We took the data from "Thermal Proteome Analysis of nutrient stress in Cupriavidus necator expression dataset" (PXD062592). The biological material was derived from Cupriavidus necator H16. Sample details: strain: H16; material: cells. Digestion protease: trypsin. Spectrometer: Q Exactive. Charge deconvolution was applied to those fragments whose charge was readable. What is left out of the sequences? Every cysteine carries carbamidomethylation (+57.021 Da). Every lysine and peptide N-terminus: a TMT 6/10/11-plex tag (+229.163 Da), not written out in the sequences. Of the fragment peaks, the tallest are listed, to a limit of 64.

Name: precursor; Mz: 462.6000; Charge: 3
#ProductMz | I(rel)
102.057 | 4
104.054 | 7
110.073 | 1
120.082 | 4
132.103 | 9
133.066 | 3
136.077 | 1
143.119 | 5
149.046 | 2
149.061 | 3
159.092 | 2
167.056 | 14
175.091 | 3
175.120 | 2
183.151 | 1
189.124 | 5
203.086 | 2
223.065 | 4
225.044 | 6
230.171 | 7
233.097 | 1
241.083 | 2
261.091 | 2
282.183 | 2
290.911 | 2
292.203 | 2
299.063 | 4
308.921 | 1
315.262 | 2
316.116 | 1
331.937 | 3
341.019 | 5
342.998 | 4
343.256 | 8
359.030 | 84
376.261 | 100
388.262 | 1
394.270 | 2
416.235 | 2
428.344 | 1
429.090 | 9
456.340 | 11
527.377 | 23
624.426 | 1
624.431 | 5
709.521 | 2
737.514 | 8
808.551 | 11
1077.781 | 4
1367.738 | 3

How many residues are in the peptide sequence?
The peptide has 11 residues.

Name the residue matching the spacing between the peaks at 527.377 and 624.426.
Observed difference: 97.049. Matching residue: proline (P). Residue mass: 97.053.

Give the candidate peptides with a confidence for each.
LIAPIAMEEGL, almost certain, 99%

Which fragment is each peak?
mz,ion
102.057,immonium E
104.054,immonium M
132.103,y1
189.124,y2
230.171,whole tag
282.183,int. IAP
315.262,a1
316.116,int. EEG
343.256,b1
428.344,a2
456.340,b2
527.377,b3
624.426,b4
709.521,a5
737.514,b5
808.551,b6

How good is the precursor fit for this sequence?
The error is -4.1 ppm, given a calculated m/z of 462.6019.